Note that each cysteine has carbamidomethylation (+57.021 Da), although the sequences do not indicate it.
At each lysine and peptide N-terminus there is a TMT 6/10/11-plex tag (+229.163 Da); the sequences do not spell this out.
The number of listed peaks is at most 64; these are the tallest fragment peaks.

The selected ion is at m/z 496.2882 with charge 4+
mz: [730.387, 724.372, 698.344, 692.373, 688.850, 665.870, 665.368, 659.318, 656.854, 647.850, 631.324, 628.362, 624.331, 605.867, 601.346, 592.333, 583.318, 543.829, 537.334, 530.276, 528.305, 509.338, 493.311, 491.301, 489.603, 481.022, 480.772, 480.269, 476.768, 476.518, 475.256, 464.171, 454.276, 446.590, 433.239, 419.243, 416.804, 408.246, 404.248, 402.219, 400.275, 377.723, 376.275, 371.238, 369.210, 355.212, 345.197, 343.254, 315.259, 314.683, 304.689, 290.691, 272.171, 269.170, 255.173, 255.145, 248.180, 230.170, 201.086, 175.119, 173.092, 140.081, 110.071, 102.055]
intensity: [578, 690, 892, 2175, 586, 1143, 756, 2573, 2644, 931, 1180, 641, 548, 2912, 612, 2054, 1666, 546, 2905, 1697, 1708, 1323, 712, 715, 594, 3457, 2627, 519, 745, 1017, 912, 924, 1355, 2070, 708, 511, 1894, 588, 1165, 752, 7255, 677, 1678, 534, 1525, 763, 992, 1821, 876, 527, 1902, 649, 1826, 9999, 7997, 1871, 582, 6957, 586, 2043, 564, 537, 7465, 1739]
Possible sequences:
  N[+0.9840]GQELPQKHDK (0.99)
Chemical formula: C78[13C]12H147N20[15N]3O26
Calculated monoisotopic mass: 1981.1201 Da
Cleavages seen: 9 of 10
Source protein: T-cell surface glycoprotein CD3 epsilon chain (Cd3e, P22646)
Position in protein: 55-65
Organism: Mus musculus
Precursor neutral mass: 1981.124 Da
Order not fixed by the main ion series: P6-Q7
Annotation: Imm-E at 102.055; Imm-H at 110.071; cleaved tag at 230.170; y3++ at 314.683; b1+ at 345.197; y1+ at 376.275; b2+ at 402.219; y6+++ at 404.248; y2+ at 491.301; y4++ at 493.311; b3+ at 530.276; y6++ at 605.867; y3+ at 628.362; a4+ at 631.324; b4+ at 659.318

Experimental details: organism=Mus musculus. Protease for the digest: trypsin. MS/MS on Q Exactive Plus, fragmentation by HCD.